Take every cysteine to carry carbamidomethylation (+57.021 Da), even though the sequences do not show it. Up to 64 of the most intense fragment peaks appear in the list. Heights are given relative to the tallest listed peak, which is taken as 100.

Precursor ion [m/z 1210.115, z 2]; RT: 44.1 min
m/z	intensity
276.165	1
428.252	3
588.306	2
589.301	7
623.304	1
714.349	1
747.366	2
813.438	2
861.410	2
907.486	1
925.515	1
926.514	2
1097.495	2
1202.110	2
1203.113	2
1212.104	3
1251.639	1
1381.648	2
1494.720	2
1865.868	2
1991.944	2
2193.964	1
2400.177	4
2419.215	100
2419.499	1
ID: NTLVNGGGVILEGVYADGTPN(+0.98)TTR
Probability correct: 0.75
Other contenders: n/a
Measured neutral mass: 2418.215 Da
Fragment assignments:
| m/z | ion |
|---|---|
| 276.165 | y2 |
| 428.252 | b4 |
| 589.301 | y5 |
| 747.366 | y7 |
| 907.486 | b10-H2O |
| 925.515 | b10 |
| 1381.648 | y13 |
| 1494.720 | y14 |
| 1991.944 | y20 |
| 2419.215 | precursor |

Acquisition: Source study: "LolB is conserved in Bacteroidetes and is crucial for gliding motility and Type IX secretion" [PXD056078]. This sample is of Flavobacterium johnsoniae origin. Protease: trypsin. These spectra were measured on timsTOF Pro.